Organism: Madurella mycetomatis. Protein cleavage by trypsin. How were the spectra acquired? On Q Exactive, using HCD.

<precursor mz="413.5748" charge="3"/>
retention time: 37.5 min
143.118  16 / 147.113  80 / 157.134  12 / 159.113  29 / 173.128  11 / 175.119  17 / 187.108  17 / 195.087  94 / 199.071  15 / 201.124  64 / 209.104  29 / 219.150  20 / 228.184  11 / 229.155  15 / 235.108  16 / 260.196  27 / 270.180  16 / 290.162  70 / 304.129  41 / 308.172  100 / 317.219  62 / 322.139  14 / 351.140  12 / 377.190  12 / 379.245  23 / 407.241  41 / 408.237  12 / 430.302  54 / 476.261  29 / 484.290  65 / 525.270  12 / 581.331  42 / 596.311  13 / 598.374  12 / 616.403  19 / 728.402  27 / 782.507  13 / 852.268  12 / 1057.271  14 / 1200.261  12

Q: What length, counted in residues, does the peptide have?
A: It has 12 residues.

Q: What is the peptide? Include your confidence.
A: {"HGLVSESVLGLK": 0.99}

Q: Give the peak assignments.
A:
308.172,b_3
195.087,b_2
147.113,y_1
290.162,b_3-H2O
317.219,y_3
430.302,y_4
407.241,b_4
476.261,b_5-H2O
159.113,y_3²⁺
260.196,y_2
379.245,a_4
616.403,y_6
187.108,internal VS
270.180,internal GLV

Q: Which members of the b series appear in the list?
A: b2, b3 and b4.

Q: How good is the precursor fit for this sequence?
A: From the calculated m/z, 413.5750, an error of -0.4 ppm follows.